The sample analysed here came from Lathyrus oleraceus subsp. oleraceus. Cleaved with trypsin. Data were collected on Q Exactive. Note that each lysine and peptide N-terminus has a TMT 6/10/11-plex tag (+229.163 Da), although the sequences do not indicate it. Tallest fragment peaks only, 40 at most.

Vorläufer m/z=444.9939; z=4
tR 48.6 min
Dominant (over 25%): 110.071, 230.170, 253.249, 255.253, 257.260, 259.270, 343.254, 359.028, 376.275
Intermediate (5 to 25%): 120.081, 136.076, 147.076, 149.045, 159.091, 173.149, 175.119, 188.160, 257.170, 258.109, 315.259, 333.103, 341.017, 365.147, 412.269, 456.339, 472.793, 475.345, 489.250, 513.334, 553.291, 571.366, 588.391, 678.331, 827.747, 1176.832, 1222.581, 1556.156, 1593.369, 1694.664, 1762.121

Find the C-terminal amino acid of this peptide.
Lysine, written K.

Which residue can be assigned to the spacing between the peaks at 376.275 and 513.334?
Gap: 137.059 | Match: histidine (H) | Residue mass: 137.059

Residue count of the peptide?
Residues: 11.

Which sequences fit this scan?
LLDQTSDDFHK (99%)

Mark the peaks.
110.07 is Imm-H | 120.08 is Imm-F | 230.17 is cleaved tag | 257.17 is y2++ | 315.26 is a1 | 343.25 is b1 | 376.28 is y1 | 456.34 is b2 | 489.25 is y6++ | 513.33 is y2 | 571.37 is b3